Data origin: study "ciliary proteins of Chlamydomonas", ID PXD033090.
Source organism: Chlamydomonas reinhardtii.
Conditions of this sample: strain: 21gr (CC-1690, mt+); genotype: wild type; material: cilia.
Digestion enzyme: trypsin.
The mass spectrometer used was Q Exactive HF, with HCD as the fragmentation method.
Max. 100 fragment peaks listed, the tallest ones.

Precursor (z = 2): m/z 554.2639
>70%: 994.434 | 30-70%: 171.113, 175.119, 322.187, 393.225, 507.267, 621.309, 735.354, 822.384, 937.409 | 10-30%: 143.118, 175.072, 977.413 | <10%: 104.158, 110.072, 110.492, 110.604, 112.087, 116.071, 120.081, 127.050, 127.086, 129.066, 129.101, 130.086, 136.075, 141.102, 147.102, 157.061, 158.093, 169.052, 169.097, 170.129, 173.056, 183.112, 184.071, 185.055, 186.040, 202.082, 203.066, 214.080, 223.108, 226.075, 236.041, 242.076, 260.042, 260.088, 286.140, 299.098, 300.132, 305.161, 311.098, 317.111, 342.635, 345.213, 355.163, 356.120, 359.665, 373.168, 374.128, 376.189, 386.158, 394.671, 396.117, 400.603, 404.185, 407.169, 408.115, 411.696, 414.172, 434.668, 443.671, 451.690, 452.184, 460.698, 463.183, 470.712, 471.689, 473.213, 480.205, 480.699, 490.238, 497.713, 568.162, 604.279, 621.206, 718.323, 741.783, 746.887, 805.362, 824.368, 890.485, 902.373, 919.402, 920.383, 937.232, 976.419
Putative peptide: LGN[+0.9840]SNNNAFR (99%)
PTMs: deamidation on N3
Molecular formula: C45H70N16O17
Precursor mass error: +2.5 ppm
Explained intensity: 77%
Taxon: Chlamydomonas reinhardtii
Annotation: y1 at 175.119; y2 at 322.187; y3 at 393.225; y4 at 507.267; y5 at 621.309; y6 at 735.354; y7 at 822.384; y7(2+) at 411.696; y8 at 937.409; y9 at 994.434; b2 at 171.113; b3 at 286.140; b4 at 373.168; y1-NH3 at 158.093; y2-NH3 at 305.161; y4-NH3 at 490.238; y5-NH3 at 604.279; y6-NH3 at 718.323; y6-NH3(2+) at 359.665; y7-NH3 at 805.362; y8-H2O at 919.402; y8-NH3 at 920.383; y8-NH3(2+) at 460.698; y9-H2O at 976.419; y9-NH3 at 977.413; b4-H2O at 355.163; a2 at 143.118; int GN[+0.9840] at 173.056; int N[+0.9840]S-CO at 175.072; int SN-H2O at 184.071; int N[+0.9840]S-H2O at 185.055; int SN at 202.082; int N[+0.9840]S at 203.066; int GN[+0.9840]S-H2O at 242.076; int GN[+0.9840]S at 260.088; int N[+0.9840]SN-H2O at 299.098; int NNA at 300.132; int N[+0.9840]SN at 317.111; int GN[+0.9840]SN at 374.128; int NNNA at 414.172; Imm-R-NH3 at 112.087; Imm-F at 120.081